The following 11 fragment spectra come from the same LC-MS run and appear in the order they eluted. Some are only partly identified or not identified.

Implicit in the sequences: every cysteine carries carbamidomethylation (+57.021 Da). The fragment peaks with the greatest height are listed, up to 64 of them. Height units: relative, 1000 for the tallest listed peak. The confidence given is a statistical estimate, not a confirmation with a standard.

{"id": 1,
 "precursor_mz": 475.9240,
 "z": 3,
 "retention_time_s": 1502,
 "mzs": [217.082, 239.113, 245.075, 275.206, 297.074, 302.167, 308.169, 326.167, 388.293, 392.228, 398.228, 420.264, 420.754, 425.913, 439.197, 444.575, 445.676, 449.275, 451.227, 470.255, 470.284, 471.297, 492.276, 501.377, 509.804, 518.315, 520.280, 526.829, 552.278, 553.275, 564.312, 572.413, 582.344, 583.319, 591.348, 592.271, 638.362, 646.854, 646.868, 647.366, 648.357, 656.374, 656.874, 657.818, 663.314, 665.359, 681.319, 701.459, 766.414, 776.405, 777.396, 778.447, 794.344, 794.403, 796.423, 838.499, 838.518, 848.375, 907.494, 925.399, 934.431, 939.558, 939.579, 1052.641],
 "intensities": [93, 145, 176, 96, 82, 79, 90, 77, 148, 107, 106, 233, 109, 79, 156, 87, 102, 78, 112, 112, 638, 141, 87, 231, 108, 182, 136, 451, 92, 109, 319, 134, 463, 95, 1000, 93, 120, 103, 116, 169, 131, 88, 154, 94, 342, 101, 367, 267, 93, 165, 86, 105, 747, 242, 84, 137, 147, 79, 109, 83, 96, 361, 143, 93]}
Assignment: unidentified

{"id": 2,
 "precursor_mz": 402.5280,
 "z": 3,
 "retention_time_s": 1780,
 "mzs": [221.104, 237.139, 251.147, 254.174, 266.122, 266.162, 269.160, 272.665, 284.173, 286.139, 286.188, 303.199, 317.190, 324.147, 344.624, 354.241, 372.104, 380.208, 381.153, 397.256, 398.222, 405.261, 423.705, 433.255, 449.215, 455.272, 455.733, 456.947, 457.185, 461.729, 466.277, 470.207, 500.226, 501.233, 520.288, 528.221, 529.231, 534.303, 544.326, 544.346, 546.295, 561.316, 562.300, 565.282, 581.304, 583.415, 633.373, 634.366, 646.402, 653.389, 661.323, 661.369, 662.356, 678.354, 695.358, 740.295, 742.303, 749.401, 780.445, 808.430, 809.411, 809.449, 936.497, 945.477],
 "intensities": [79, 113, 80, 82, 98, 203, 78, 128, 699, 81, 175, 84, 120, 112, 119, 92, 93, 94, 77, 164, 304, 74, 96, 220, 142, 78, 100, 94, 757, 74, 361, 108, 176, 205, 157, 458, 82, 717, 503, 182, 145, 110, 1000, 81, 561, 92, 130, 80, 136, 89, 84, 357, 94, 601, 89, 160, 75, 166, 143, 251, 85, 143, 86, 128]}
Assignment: HFGDAPDYKR
Confidence: 70%
Peaks accounted for: 457.185 (b4); 678.354 (y5); 581.304 (y4); 528.221 (b5); 466.277 (y3); 500.226 (a5); 286.188 (y2-NH3); 749.401 (y6); 740.295 (b7); 324.147 (b3-H2O); 423.705 (y7-H2O++); 661.323 (y5-NH3)

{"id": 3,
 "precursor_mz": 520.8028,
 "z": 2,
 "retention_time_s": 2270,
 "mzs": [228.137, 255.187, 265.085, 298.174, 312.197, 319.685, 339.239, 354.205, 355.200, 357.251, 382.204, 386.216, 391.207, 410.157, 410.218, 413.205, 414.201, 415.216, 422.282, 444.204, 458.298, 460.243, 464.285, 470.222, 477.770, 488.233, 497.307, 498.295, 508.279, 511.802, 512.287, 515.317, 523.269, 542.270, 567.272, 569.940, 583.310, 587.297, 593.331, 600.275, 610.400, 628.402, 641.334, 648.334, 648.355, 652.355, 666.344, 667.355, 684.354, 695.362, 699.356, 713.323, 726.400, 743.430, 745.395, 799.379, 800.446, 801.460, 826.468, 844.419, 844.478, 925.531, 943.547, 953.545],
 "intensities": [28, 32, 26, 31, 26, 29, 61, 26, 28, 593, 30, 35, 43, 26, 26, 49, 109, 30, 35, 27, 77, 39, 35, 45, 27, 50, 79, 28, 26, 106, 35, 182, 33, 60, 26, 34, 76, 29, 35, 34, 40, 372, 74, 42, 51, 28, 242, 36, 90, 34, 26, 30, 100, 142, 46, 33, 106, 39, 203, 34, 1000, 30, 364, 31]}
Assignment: PVTDIGTPIK
Confidence: 99%
Intensity explained: 71%; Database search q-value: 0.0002; Peptide ends: one end was not made by the enzyme
Peaks accounted for: 844.478 (y8); 357.251 (y3); 628.402 (y6); 943.547 (y9); 666.344 (b7-H2O); 826.468 (y8-H2O); 515.317 (y5); 743.430 (y7); 511.802 (prec-H2O++); 726.400 (y7-NH3); 684.354 (b7); 497.307 (y5-H2O); 458.298 (y4); 583.310 (b6); 339.239 (y3-H2O); 413.205 (b4); 610.400 (y6-H2O); 512.287 (prec-NH3++); 298.174 (b3); 925.531 (y9-H2O); 498.295 (y5-NH3); 508.279 (b5-H2O)

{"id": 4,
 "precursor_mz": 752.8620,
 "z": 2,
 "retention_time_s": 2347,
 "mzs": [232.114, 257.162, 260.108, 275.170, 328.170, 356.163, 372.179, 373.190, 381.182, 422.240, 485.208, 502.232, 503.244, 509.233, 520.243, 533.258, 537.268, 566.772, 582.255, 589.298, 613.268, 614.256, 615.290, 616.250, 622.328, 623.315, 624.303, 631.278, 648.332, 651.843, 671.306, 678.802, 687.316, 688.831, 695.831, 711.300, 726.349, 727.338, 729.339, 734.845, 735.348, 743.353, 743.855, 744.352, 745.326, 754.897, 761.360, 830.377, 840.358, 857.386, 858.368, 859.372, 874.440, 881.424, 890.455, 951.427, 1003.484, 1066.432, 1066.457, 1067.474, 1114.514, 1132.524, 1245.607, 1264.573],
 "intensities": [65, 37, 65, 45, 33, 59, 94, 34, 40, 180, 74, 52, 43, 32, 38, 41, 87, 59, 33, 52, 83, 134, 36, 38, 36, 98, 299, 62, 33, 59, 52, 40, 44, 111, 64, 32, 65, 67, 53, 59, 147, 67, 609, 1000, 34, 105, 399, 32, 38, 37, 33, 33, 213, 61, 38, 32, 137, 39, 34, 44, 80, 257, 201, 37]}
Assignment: QMIEELHSDFQK
Confidence: 75%
Peaks accounted for: 744.352 (b6); 743.855 (prec-H2O++); 761.360 (y6); 624.303 (y5); 1132.524 (y9); 874.440 (y7); 1245.607 (y10); 422.240 (y3); 1003.484 (y8); 614.256 (b5-NH3); 688.831 (y11++); 623.315 (y10++); 372.179 (y6-H2O++); 537.268 (y4); 613.268 (b5-H2O); 1114.514 (y9-H2O); 485.208 (b4-NH3); 743.353 (y6-H2O); 727.338 (b6-NH3); 232.114 (a2); 260.108 (b2); 726.349 (b6-H2O); 631.278 (b5); 881.424 (b7); 356.163 (b3-NH3); 566.772 (y9++); 502.232 (b4); 671.306 (b11-NH3++); 275.170 (y2); 381.182 (y6++); 520.243 (y4-NH3); 257.162 (y2-H2O); 1066.457 (b9-NH3); 373.190 (b3); 951.427 (b8-NH3); 509.233 (internal EELH)

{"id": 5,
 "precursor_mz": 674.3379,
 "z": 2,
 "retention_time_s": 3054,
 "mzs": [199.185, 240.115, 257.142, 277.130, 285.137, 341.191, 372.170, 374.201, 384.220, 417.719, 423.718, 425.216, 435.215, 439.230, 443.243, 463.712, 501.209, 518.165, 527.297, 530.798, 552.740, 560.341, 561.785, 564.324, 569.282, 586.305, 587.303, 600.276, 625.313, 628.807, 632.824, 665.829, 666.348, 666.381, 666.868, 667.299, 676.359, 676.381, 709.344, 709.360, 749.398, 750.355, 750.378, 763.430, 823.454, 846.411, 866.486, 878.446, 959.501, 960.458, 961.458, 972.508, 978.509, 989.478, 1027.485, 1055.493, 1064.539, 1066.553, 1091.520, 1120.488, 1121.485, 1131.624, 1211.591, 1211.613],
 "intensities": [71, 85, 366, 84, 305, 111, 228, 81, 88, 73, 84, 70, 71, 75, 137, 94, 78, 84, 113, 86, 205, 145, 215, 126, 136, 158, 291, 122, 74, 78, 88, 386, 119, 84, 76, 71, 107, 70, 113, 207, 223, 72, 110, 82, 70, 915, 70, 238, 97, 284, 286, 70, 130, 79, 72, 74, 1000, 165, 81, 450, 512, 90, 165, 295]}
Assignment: LICNPYFYTR with an M+1 precursor
Confidence: 99%
Intensity explained: 29%; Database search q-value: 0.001
Peaks accounted for: 846.411 (y6); 1121.485 (y8 isotope); 1120.488 (y8); 587.303 (y4 isotope); 961.458 (y7 isotope); 960.458 (y7); 586.305 (y4); 569.282 (y4-NH3); 423.718 (y6++); 439.230 (y3)

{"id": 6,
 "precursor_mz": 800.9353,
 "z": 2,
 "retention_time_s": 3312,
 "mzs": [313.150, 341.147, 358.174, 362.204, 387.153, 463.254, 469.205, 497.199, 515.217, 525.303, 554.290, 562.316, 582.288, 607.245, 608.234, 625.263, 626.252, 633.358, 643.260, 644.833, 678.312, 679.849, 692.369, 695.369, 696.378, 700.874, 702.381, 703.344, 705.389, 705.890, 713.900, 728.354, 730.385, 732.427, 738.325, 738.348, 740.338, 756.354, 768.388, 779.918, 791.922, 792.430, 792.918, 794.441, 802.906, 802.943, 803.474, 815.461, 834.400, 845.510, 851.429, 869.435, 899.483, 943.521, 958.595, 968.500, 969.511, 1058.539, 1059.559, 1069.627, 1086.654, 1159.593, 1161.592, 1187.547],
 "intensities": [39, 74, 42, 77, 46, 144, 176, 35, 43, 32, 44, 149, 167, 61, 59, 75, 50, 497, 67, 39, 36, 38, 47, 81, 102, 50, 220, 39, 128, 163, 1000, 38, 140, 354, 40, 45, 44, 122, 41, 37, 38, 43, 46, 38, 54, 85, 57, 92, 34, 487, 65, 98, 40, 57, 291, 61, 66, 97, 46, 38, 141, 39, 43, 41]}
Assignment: none found

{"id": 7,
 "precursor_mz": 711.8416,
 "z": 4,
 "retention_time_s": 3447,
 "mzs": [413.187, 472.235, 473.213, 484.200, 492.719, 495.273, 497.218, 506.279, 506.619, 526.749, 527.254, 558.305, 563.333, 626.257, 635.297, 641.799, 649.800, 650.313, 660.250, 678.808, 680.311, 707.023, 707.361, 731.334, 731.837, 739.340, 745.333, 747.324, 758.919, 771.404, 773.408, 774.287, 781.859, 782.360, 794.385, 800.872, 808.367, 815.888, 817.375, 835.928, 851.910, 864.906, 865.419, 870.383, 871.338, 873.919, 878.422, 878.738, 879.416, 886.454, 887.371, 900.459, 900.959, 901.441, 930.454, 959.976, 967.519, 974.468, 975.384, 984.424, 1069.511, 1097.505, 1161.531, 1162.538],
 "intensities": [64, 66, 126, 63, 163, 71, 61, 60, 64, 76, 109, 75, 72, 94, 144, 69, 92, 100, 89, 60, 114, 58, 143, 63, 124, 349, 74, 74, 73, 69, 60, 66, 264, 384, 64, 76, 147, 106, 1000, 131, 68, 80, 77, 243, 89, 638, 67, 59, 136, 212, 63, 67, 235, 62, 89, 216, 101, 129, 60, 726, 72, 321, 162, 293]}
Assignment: IPHFDEMNIIATYHPADKDYGHMK with an M+1 precursor
Confidence: 99%
Intensity explained: 64%; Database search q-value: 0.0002
Peaks accounted for: 817.375 (y14++); 984.424 (b8); 873.919 (y15++); 782.360 (y13++ isotope); 739.340 (b6); 1097.505 (b9); 1162.538 (y10 isotope); 781.859 (y13++); 870.383 (b7); 492.719 (b8++); 1161.531 (y10); 808.367 (y14-H2O++); 635.297 (y5); 974.468 (b17-H2O++); 473.213 (internal ATYH); 731.837 (y12++ isotope); 626.257 (internal PHFDE); 649.800 (y11++); 930.454 (y16++); 864.906 (y15-H2O++); 1069.511 (a9); 495.273 (b4); 878.422 (y7); 472.235 (y4); 731.334 (y12++); 484.200 (b8-NH3++); 497.218 (internal PHFD)

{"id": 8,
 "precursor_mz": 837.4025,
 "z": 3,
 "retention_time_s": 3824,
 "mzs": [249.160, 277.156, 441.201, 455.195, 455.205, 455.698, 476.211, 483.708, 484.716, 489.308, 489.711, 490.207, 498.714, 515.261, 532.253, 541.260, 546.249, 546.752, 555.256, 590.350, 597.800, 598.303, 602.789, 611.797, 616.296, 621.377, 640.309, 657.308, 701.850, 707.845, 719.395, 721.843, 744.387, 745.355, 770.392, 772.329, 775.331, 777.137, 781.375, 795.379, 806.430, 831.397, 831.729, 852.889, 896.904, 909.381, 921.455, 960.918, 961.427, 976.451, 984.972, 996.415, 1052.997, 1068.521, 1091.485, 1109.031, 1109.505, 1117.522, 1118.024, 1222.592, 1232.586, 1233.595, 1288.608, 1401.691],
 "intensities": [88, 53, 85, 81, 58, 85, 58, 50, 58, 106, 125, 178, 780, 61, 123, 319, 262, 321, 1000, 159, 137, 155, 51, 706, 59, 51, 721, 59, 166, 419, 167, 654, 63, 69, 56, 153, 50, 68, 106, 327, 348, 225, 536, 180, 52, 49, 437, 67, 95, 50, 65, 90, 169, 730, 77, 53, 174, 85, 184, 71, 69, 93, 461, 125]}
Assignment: unassigned

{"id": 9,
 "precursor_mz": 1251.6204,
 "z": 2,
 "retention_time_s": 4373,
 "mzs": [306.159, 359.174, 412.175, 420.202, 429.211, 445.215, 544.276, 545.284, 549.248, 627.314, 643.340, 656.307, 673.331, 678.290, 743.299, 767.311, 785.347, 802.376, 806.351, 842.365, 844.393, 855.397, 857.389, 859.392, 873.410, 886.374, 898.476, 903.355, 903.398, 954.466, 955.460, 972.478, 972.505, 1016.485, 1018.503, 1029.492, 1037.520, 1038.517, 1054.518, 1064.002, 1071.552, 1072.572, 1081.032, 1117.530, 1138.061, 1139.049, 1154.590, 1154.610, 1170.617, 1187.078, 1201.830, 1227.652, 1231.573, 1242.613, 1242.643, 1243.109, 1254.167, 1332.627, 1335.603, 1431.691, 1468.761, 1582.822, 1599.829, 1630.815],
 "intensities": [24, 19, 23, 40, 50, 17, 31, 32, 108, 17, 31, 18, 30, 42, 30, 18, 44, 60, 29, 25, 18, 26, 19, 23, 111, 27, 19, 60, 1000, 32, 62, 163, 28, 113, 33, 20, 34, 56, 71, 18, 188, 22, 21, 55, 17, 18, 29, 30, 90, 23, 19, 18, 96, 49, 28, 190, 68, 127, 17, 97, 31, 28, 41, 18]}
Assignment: none found

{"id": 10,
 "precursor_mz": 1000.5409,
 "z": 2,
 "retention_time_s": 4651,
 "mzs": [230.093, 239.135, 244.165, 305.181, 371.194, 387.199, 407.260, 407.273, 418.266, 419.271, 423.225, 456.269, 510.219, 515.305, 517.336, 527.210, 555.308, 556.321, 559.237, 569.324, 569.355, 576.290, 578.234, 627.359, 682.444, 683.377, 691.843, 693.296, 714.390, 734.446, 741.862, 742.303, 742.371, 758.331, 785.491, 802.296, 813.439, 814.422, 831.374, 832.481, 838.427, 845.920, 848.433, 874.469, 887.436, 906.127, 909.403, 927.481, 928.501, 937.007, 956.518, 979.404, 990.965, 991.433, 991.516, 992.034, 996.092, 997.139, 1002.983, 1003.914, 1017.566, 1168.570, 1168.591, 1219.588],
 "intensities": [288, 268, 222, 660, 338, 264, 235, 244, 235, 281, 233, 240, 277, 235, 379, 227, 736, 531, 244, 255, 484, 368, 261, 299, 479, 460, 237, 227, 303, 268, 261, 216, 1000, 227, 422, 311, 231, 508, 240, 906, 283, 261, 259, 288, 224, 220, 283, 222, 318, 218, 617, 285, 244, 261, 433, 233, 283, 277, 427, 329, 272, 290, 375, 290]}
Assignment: R(me)WVLLCNPDLSDVIASK
Confidence: 85%
Intensity explained: 33%; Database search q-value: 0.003
Peaks accounted for: 742.371 (b12++); 832.481 (y8); 305.181 (y3); 956.518 (b7); 569.355 (b4); 682.444 (b5); 991.516 (prec-H2O++); 517.336 (y5); 1168.591 (b9); 576.290 (b9-NH3++); 848.433 (b14++); 456.269 (b3); 418.266 (y4); 992.034 (prec-NH3++); 813.439 (y15-H2O++); 927.481 (b16++)

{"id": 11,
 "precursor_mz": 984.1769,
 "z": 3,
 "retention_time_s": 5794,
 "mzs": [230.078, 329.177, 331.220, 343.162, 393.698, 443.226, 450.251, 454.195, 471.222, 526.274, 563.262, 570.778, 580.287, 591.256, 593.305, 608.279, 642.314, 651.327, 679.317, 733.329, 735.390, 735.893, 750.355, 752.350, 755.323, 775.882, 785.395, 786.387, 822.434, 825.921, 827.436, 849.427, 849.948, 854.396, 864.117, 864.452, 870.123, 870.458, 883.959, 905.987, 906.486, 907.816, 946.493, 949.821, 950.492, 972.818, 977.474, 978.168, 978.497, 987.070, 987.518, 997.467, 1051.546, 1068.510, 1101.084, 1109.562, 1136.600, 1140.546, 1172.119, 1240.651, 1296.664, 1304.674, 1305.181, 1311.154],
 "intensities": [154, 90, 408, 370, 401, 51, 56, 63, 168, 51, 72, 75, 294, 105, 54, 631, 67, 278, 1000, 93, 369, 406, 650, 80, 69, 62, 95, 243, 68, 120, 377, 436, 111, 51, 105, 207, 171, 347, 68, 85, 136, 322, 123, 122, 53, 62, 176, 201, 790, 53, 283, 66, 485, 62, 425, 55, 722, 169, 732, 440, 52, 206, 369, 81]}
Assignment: N(deam)NIQHAGVQYVLDSVILALDENPDRR
Confidence: 50%
Other candidates: NN(deam)IQHAGVQYVLDSVILALDENPDRR, 40%
The site of the modification is ambiguous.
Peaks accounted for for the leading candidate: 679.317 (b6); 978.497 (prec-NH3+++); 1172.119 (y21++); 1136.600 (y20++); 608.279 (b5); 1240.651 (y22++); 331.220 (y2); 393.698 (y6++); 343.162 (b3); 1305.181 (y23++ isotope); 870.458 (y23+++ isotope); 907.816 (y24+++); 580.287 (a5); 786.387 (y6); 1304.674 (y23++); 978.168 (prec-H2O+++); 870.123 (y23+++); 471.222 (b4); 230.078 (b2); 591.256 (b5-NH3); 329.177 (y5++); 997.467 (y8-NH3); 454.195 (b4-NH3); 1068.510 (y9-NH3); 443.226 (a4); 526.274 (y4-NH3)

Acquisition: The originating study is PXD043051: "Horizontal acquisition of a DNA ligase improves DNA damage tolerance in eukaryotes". Biological source: Adineta vaga. Protease: trypsin. Acquisition instrument: timsTOF Pro.